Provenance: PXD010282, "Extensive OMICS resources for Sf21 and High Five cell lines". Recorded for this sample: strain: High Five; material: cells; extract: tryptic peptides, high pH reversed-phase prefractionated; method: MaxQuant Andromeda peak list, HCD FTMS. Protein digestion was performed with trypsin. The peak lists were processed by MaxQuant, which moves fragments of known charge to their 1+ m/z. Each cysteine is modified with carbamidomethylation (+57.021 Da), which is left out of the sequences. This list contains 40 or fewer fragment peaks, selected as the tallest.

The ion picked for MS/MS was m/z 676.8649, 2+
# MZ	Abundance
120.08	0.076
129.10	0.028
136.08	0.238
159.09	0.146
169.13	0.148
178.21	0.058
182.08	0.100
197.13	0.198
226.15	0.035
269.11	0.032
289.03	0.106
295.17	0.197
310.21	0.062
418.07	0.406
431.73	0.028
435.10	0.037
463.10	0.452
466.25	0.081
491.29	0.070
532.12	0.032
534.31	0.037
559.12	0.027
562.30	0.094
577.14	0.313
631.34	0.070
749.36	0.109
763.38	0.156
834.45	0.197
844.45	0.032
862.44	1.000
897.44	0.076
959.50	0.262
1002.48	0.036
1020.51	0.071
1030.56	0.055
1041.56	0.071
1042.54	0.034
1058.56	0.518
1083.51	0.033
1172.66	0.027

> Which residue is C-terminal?
Tyrosine (Y)

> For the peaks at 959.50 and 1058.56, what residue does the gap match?
With a residue mass of 99.07, valine (V) matches the gap of 99.06.

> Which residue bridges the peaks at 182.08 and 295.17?
That is a gap of 113.09, so it matches leucine or isoleucine (L/I) (residue mass 113.08).

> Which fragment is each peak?
immonium Y at 136.08; internal VP-CO at 169.13; y1 at 182.08; internal VP at 197.13; y2 at 295.17; internal PVL at 310.21; b9++ at 431.73; y4 at 491.29; a5 at 534.31; b5 at 562.30; b8 at 763.38; a9 at 834.45; b9-H2O at 844.45; b9 at 862.44; b10 at 959.50; a11 at 1030.56; b11 at 1058.56

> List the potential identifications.
LPDHVSGGVPVLY
Assignment confidence: 99%

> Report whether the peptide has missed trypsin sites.
No missed sites.

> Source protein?
FAST kinase domain-containing protein 4 (LOC113493386, A0A7E5VFX6, Trichoplusia ni), residues 408 to 420.

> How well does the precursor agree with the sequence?
The calculated m/z comes out at 676.8641, for an error of +1.2 ppm.

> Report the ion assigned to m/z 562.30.
The ion b5 gives the peak at m/z 562.30; it corresponds to the first 5 residues (LPDHV), charge 1+.